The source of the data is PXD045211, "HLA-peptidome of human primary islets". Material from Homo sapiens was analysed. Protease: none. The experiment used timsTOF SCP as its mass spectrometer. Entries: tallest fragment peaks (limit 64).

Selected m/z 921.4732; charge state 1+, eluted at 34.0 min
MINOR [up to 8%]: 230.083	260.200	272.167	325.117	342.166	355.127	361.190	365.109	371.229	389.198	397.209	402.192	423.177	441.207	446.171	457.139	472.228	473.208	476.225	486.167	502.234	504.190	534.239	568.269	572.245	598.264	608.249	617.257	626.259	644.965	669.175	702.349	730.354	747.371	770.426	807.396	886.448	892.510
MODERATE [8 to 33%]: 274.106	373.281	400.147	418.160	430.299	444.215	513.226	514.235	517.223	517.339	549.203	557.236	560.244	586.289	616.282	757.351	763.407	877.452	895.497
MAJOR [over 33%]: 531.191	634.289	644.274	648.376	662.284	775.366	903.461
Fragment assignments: [(260.200, "y2"), (373.281, "y3"), (430.299, "y4"), (517.339, "y5"), (648.376, "y6"), (763.407, "y7"), (274.106, "b3"), (549.203, "b6"), (662.284, "b7"), (775.366, "b8"), (531.191, "b6-H2O"), (644.274, "b7-H2O"), (757.351, "b8-H2O"), (634.289, "a7"), (747.371, "a8"), (903.461, "prec-H2O"), (371.229, "SGLL internal")]
Suggested sequence: TGDMSGLLK
Match confidence: 0.99
Other contenders: n/a
Chemical formula: C38H68N10O14S; Calculated monoisotopic mass: 920.4637 Da; Mass error: +2.4 ppm; Share of listed intensity explained: 62%; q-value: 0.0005; From protein: Angio-associated migratory cell protein (AAMP, Q13685); Taxon: Homo sapiens; Precursor neutral mass: 920.466 Da; Order taken from the database: T1-G2